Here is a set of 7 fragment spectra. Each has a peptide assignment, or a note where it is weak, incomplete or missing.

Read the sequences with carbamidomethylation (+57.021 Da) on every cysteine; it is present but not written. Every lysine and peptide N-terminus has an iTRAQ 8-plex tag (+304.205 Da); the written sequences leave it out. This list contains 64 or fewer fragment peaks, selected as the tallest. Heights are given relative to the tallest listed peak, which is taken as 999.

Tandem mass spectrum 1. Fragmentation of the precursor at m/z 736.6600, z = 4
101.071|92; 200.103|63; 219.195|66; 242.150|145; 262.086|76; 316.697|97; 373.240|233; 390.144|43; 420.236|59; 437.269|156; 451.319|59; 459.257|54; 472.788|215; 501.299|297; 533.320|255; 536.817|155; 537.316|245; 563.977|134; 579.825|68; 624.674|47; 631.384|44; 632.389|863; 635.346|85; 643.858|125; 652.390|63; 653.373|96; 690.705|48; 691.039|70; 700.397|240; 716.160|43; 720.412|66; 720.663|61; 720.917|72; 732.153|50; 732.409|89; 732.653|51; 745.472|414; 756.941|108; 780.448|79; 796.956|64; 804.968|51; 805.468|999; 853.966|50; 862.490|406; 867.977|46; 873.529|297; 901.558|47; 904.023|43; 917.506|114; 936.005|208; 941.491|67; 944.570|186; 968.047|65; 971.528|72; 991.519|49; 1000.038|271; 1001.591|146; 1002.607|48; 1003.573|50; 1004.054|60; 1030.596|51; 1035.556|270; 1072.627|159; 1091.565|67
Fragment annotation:
451.319  y1
652.390  y3
780.448  y4
917.506  y5
459.257  y5 2+
1030.596  y6
579.825  y7 2+
643.858  y8 2+
700.397  y9 2+
756.941  y10 2+
805.468  y11 2+
537.316  y11 3+
862.490  y12 2+
936.005  y13 2+
971.528  y14 2+
1000.038  y15 2+
1035.556  y16 2+
690.705  y16 3+
420.236  b1
533.320  b2
632.389  b3
745.472  b4
873.529  b5
944.570  b6
1001.591  b7
1072.627  b8
635.346  y8-NH3 2+
796.956  y11-NH3 2+
853.966  y12-NH3 2+
991.519  y15-NH3 2+
720.412  precursor-CH4SO 4+
732.153  precursor-NH3 4+
200.103  int QA
242.150  int LQ
262.086  int M[+15.9949]N
390.144  int GAM[+15.9949]N
101.071  immonium Q
691.039  y16 3+ isotope
720.663  precursor-CH4SO 4+ isotope
720.917  precursor-CH4SO 4+ 2nd isotope
732.409  precursor-NH3 4+ isotope
732.653  precursor-NH3 4+ 2nd isotope
Hits:
1. DLVLQAGAM[+15.9949]NPLLQQLHQNSK selected as M+1 - 99%
Mods: oxidation on M9; Molecular formula: C114[13C]14H216N36[15N]2O38S; Backbone bonds with an ion: 19 of 20; Species: Phaeodactylum tricornutum

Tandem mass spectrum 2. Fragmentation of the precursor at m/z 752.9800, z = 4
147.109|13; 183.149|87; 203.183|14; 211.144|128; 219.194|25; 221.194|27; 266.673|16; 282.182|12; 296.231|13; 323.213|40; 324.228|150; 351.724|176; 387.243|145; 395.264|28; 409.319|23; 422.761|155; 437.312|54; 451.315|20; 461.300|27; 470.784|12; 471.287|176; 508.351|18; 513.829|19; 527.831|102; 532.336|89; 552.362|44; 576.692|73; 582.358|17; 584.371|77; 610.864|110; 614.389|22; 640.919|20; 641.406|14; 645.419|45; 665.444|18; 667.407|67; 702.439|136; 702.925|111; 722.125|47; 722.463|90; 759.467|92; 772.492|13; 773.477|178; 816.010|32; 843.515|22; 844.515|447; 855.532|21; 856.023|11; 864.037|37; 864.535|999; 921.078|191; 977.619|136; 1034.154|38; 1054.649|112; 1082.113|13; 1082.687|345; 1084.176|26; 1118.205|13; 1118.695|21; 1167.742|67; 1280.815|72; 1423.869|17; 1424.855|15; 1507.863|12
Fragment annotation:
451.315  y1
552.362  y2
665.444  y3
582.358  y8 2+
610.864  y9 2+
667.407  y10 2+
702.925  y11 2+
759.467  y12 2+
816.010  y13 2+
864.535  y14 2+
576.692  y14 3+
921.078  y15 2+
614.389  y15 3+
977.619  y16 2+
1034.154  y17 2+
1082.687  y18 2+
722.125  y18 3+
1118.205  y19 2+
461.300  b2
532.336  b3
645.419  b4
702.439  b5
773.477  b6
844.515  b7
1054.649  b9
1167.742  b10
1280.815  b11
855.532  y14-H2O 2+
856.023  y14-NH3 2+
183.149  int PL-CO
211.144  int PL
282.182  int APL
324.228  int PLL
395.264  int APLL
437.312  int PLLL
508.351  int PLLAL
722.463  y18 3+ isotope
Hits:
1. GVALGAAPLLLPLLALGAGRDVLTK selected as M+1 - 99%
Mods: only the fixed ones; Molecular formula: C125[13C]14H243N35[15N]2O35; Backbone bonds with an ion: 19 of 24; Species: Phaeodactylum tricornutum

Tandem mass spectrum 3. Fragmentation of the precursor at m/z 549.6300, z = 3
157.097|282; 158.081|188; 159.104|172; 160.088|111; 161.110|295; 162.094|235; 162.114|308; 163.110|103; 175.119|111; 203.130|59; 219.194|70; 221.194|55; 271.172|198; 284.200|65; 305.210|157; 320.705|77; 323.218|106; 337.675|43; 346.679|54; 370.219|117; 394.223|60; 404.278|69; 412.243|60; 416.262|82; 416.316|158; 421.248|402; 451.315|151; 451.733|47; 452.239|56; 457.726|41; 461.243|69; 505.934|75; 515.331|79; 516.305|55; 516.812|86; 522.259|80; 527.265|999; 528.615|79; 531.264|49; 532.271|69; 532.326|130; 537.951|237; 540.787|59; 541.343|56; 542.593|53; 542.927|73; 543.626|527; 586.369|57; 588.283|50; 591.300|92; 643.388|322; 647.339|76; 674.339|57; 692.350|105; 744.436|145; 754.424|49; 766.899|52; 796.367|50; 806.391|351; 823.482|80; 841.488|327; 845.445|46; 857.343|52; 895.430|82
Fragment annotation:
175.119  y1
416.262  y4
515.331  y5
586.369  y6
643.388  y7
744.436  y8
841.488  y9
421.248  y9 2+
591.300  b3
692.350  b4
806.391  b5
823.482  y9-H2O
412.243  y9-H2O 2+
674.339  b4-H2O
543.626  precursor-H2O 3+
305.210  tag ion
Hits:
1. N[+0.9840]GNTNPTGAVAAVR - 85%
2. NGN[+0.9840]TNPTGAVAAVR - 15%
The doubt is over which residue is modified.
Mods: deamidation on N1; Molecular formula: C61[13C]7H115N22[15N]O24; Backbone bonds with an ion: 9 of 13; Species: Phaeodactylum tricornutum

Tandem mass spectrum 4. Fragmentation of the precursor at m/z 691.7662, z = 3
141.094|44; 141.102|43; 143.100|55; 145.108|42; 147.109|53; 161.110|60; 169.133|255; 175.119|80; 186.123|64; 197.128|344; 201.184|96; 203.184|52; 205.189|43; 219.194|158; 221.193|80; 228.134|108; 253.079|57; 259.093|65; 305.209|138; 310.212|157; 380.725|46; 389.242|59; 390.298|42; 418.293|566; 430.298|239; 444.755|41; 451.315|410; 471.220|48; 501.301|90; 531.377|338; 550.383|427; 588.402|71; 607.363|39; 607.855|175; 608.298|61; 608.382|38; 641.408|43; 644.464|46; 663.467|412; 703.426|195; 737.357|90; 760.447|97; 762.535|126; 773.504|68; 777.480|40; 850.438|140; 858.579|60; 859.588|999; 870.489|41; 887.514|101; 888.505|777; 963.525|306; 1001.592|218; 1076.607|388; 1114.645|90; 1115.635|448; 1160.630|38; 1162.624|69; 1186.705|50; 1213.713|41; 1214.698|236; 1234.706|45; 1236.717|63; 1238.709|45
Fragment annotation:
451.315  y1
550.383  y2
663.467  y3
762.535  y4
859.588  y5
430.298  y5 2+
418.293  b1
531.377  b2
588.402  b3
703.426  b4
760.447  b5
888.505  b6
1001.592  b7
1115.635  b8
1214.698  b9
870.489  b6-H2O
390.298  a1
1186.705  a9
169.133  int VP-CO
197.128  int VP
228.134  int IN
310.212  int PVI
305.209  tag ion
Hits:
1. LLGN[+0.9840]GQINVPVIVK - 99%
Mods: deamidation on N4; Molecular formula: C81[13C]14H165N23[15N]2O25; Backbone bonds with an ion: 13 of 13; Species: Phaeodactylum tricornutum

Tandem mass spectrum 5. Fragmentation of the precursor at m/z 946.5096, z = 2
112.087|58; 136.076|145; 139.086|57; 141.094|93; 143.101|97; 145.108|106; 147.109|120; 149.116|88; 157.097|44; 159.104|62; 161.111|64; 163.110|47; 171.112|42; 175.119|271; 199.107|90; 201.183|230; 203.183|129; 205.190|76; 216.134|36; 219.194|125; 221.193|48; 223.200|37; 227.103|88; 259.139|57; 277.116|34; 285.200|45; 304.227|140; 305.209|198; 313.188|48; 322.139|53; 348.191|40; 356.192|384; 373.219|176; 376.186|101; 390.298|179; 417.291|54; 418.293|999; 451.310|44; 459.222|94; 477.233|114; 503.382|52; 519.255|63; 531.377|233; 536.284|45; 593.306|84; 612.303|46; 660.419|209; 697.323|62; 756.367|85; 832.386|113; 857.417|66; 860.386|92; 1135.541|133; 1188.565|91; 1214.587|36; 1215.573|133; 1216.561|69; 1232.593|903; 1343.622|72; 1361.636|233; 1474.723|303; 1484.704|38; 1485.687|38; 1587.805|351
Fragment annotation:
175.119  y1
373.219  y3
536.284  y4
593.306  y5
756.367  y6
857.417  y7
1232.593  y10
1361.636  y11
1474.723  y12
418.293  b1
531.377  b2
660.419  b3
259.139  y2-NH3
356.192  y3-NH3
519.255  y4-NH3
1214.587  y10-H2O
1215.573  y10-NH3
1343.622  y11-H2O
390.298  a1
503.382  a2
171.112  int PT-CO
199.107  int PT
277.116  int P[+15.9949]Y
322.139  int TYG
376.186  int P[+15.9949]YV
477.233  int P[+15.9949]YVT
697.323  int P[+15.9949]YVTYG
112.087  immonium R-NH3
136.076  immonium Y
Hits:
1. LIEP[+15.9949]YVTYGYPTR - 50%

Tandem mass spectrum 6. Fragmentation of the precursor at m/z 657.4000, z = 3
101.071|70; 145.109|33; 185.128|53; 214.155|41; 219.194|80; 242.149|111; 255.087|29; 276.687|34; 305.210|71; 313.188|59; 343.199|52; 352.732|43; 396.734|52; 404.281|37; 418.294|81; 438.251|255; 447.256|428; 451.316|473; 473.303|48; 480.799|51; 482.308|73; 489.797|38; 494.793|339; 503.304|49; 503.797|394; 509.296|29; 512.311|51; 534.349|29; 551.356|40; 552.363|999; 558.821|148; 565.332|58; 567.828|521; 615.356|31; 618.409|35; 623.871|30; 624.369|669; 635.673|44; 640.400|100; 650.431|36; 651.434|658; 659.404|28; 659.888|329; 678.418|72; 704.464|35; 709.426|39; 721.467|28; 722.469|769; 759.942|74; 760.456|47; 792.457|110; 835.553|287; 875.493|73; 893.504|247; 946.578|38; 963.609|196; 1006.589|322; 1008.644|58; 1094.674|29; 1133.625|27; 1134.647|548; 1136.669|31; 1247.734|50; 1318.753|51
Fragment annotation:
451.316  y1
552.363  y2
276.687  y2 2+
651.434  y3
722.469  y4
835.553  y5
963.609  y6
482.308  y6 2+
418.294  b1
565.332  b2
678.418  b3
792.457  b4
893.504  b5
1006.589  b6
1134.647  b7
1247.734  b8
1318.753  b9
534.349  y2-H2O
704.464  y4-H2O
352.732  y4-H2O 2+
946.578  y6-NH3
473.303  y6-H2O 2+
875.493  b5-H2O
185.128  int IA
214.155  int LQ-CO
242.149  int LQ
313.188  int QIA
343.199  int TLQ
101.071  immonium Q
305.210  tag ion
Hits:
1. IM[+15.9949]INTLQIAVTK selected as M+1 - 99%
Mods: oxidation on M2; Molecular formula: C74[13C]14H157N21[15N]2O24S; Backbone bonds with an ion: 11 of 11; Species: Phaeodactylum tricornutum

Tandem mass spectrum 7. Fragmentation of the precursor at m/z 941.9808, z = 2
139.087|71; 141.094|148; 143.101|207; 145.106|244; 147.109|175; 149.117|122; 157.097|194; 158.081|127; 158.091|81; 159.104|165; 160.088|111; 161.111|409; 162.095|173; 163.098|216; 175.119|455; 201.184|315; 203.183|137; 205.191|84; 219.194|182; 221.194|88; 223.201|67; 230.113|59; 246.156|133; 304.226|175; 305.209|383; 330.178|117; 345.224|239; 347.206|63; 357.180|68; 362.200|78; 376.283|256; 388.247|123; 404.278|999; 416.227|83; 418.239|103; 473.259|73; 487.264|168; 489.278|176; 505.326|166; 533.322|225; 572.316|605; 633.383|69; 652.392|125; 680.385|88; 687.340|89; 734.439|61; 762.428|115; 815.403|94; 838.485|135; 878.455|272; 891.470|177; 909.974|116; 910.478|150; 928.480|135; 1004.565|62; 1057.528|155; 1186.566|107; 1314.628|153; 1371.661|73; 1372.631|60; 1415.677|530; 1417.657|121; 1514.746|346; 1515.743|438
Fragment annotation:
175.119  y1
246.156  y2
347.206  y3
418.239  y4
489.278  y5
404.278  b1
505.326  b2
633.383  b3
762.428  b4
891.470  b5
1004.565  b6
158.091  y1-NH3
330.178  y3-NH3
572.316  y6-CH4SO
687.340  y7-CH4SO
815.403  y8-CH4SO
928.480  y9-CH4SO
1057.528  y10-CH4SO
1186.566  y11-CH4SO
1314.628  y12-CH4SO
1415.677  y13-CH4SO
376.283  a1
909.974  precursor-CH4SO 2+
910.478  precursor-CH4SO 2+ isotope
Hits:
1. VTQQ[+0.9840]ELQDM[+15.9949]AATAR - 95%
Mods: deamidation on Q4 and oxidation on M9; Molecular formula: C70[13C]7H131N22[15N]O29S; Backbone bonds with an ion: 11 of 13; Species: Phaeodactylum tricornutum

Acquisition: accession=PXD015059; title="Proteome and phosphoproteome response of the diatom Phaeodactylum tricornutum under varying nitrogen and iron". Sample: Phaeodactylum tricornutum. Enzyme: trypsin. Measurements were performed with LTQ Orbitrap Velos as the instrument.